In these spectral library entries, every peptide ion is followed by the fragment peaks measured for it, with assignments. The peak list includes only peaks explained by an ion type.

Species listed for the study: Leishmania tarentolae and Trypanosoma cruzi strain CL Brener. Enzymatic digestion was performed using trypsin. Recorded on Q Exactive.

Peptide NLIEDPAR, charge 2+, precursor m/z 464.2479
70.066 51 immonium P
86.097 586 immonium L/I
88.040 191 immonium D
175.119 118 y1
200.140 999 a2
228.135 328 b2
326.184 50 y3-NH3
341.219 95 b3
343.210 934 y3
458.238 138 y4
587.281 297 y5
700.364 334 y6
Confidence: 0.98

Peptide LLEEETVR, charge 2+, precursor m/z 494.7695
72.082 53 immonium V
84.045 52 immonium E-H2O
86.097 999 immonium L/I
102.055 35 immonium E
175.120 156 y1
199.181 558 a2
227.177 176 b2
375.238 49 y3
504.281 120 y4
633.325 204 y5
744.358 44 y6-H2O
762.366 517 y6
875.445 115 y7
Confidence: 0.99

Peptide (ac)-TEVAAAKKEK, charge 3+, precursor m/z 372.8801
84.045 246 immonium E-H2O
84.081 430 immonium K-NH3
102.056 571 immonium E
115.087 139 AA-CO internal
116.071 852 a1
129.103 881 y1-H2O
130.087 150 y1-NH3
143.082 143 AA internal
143.118 169 VA-CO internal
144.066 962 b1
147.113 253 y1
171.113 155 VA internal
200.140 128 AK internal
201.124 999 EV-CO internal
211.108 151 EV-H2O internal
229.119 257 EV internal
255.098 257 b2-H2O
257.198 56 KK internal
258.145 86 y2-H2O
276.156 117 y2
282.145 257 EVA-H2O internal
300.157 66 EVA internal
302.196 137 y5++
328.710 131 y6-H2O++
337.714 456 y6++
364.227 357 y7-H2O++
366.875 86 parent-H2O+++
386.240 113 y3-H2O
404.251 265 y3
413.761 115 y8-H2O++
422.767 489 y8++
457.278 56 AKKE internal
478.284 904 y9-H2O++
487.290 490 y9++
514.339 63 y4-H2O
532.346 214 y4
603.384 366 y5
656.413 64 y6-H2O
674.420 445 y6
745.459 831 y7
Confidence: 0.99